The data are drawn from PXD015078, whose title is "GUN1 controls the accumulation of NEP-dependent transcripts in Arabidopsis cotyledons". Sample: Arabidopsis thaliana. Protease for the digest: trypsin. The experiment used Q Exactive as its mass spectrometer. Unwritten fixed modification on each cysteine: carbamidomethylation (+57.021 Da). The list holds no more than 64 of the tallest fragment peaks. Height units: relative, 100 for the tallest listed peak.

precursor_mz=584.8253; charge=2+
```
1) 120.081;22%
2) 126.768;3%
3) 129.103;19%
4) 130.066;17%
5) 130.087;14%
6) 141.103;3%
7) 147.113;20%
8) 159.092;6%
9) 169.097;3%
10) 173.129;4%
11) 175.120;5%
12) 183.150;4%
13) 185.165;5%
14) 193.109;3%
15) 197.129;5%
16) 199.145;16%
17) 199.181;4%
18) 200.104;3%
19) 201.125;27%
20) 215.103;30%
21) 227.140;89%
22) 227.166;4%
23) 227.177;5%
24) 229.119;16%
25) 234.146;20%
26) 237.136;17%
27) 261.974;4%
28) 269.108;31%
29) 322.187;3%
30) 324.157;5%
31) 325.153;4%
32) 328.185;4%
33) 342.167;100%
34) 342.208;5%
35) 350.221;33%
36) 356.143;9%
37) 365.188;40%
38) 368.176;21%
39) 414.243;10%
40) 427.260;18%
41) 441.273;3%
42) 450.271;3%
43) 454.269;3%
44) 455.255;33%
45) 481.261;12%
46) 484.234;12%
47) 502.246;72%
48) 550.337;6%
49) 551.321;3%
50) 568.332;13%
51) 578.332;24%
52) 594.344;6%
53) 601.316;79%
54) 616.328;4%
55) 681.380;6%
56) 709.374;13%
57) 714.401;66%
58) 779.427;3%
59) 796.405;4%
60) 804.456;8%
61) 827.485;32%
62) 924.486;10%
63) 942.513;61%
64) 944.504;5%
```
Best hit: [Formyl]-VVDLIVHMSK
Certainty: highly likely
Could also be: nothing close
Mods: formylation on the N-terminus | Calculated mass: 1167.6322 Da | Error: +3.3 ppm | Backbone bonds with an ion: 8 of 9
Fragment assignments: 129.103 is y1-H2O, 130.087 is y1-NH3, 147.113 is y1, 199.145 is a2, 199.181 is int(LI-CO), 201.125 is int(DL-CO), 215.103 is int(VD), 227.140 is b2, 227.177 is int(LI), 229.119 is int(DL), 234.146 is y2, 237.136 is int(VH), 269.108 is int(HM), 324.157 is b3-H2O, 342.167 is b3, 350.221 is int(IVH), 356.143 is int(HMS), 365.188 is y3, 368.176 is int(VHM), 414.243 is y7^2+, 427.260 is a4, 441.273 is int(VDLI), 455.255 is b4, 481.261 is int(IVHM), 484.234 is y4-H2O, 502.246 is y4, 568.332 is b5, 601.316 is y5, 714.401 is y6, 827.485 is y7, 942.513 is y8